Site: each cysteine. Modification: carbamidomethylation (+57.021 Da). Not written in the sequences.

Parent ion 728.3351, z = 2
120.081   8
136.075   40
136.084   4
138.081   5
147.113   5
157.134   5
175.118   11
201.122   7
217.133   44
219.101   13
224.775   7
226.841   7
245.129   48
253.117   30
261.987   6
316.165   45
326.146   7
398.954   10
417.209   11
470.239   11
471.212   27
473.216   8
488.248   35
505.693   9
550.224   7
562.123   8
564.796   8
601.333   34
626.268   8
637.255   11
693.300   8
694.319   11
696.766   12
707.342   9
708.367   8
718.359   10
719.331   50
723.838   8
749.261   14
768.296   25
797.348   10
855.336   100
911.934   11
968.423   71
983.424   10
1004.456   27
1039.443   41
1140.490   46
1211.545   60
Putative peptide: PFATALSMSEMDR
ID confidence: very strong
Alternatives: n/a
Modifications: none; Molecular formula: C61H98N16O21S2; Monoisotopic mass: 1454.6534 Da; Intensity explained: 66%; Backbone bonds with an ion: 9 of 12; Source protein: Trafficking protein particle complex subunit 12 (TRAPPC12, Q8WVT3); Species: Homo sapiens; Neutral mass: 1454.656 Da
Peaks accounted for: 175.118: y1, 550.224: y4, 637.255: y5, 768.296: y6, 855.336: y7, 968.423: y8, 1039.443: y9, 1140.490: y10, 1211.545: y11, 245.129: b2, 316.165: b3, 417.209: b4, 488.248: b5, 601.333: b6, 470.239: b5-18, 217.133: a2, 719.331: precursor-18^2, 201.122: LS internal, 120.081: Imm-F

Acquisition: The biological source of the sample is Homo sapiens. The fragmentation method was HCD.